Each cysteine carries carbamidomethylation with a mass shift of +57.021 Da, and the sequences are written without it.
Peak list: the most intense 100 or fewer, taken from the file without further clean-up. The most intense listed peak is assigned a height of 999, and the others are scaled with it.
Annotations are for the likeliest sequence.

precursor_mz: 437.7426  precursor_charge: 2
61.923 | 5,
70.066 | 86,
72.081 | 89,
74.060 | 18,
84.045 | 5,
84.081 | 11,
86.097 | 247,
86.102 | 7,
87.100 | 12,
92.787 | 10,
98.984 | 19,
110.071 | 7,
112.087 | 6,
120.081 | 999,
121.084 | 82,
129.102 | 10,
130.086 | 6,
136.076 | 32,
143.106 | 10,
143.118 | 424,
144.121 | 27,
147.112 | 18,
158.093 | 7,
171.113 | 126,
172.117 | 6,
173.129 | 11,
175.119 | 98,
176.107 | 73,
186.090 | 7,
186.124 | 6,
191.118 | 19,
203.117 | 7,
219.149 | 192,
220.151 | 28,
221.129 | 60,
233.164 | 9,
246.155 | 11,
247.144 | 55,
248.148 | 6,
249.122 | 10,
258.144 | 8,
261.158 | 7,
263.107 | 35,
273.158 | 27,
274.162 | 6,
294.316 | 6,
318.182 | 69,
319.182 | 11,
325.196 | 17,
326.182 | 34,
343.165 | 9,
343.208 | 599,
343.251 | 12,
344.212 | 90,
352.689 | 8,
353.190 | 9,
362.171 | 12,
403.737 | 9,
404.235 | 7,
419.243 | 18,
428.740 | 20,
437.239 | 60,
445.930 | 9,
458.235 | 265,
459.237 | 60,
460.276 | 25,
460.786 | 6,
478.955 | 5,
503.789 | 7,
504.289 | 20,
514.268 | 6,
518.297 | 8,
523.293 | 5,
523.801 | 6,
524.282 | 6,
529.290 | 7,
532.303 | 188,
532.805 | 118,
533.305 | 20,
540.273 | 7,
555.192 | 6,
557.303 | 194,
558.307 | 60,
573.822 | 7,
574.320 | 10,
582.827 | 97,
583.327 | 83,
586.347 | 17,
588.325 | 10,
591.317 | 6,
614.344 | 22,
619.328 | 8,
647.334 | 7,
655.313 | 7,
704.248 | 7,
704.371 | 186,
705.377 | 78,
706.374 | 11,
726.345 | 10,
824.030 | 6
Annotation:
m/z 70.066: immonium P
m/z 72.081: immonium V
m/z 86.097: immonium L/I
m/z 87.100: immonium L/I M+1
m/z 112.087: immonium R-NH3
m/z 120.081: immonium F
m/z 121.084: immonium F M+1
m/z 143.118: a2+
m/z 144.121: a2+ M+1
m/z 158.093: y1-NH3+
m/z 171.113: b2+
m/z 172.117: b2+ M+1
m/z 175.119: y1+
m/z 219.149: internal FV-CO
m/z 220.151: internal FV-CO M+1
m/z 233.164: internal LF-CO
m/z 246.155: y2+
m/z 247.144: internal FV
m/z 248.148: internal FV M+1
m/z 261.158: internal LF
m/z 318.182: b3+
m/z 319.182: b3+ M+1
m/z 325.196: y3-H2O+
m/z 326.182: y3-NH3+
m/z 343.208: y3+
m/z 344.212: y3+ M+1
m/z 352.689: y6++
m/z 362.171: internal FVD
m/z 428.740: prec-H2O++
m/z 458.235: y4+
m/z 459.237: y4+ M+1
m/z 514.268: b5-H2O+
m/z 540.273: y5-NH3+
m/z 557.303: y5+
m/z 558.307: y5+ M+1
m/z 704.371: y6+
m/z 705.377: y6+ M+1
m/z 706.374: y6+ M+2
Candidate: GLFVDPAR
Confidence: 0.99
Elemental formula: C40H63N11O11 | Calculated mass: 873.4709 Da | Bonds covered: 6 of 7 | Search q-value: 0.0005 | Taxon: Homo sapiens | Order not fixed by the main ion series: G1-L2

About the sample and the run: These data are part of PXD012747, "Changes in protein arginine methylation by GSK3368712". organism=Homo sapiens. The peptides result from digestion with trypsin. MS/MS fragmentation: HCD.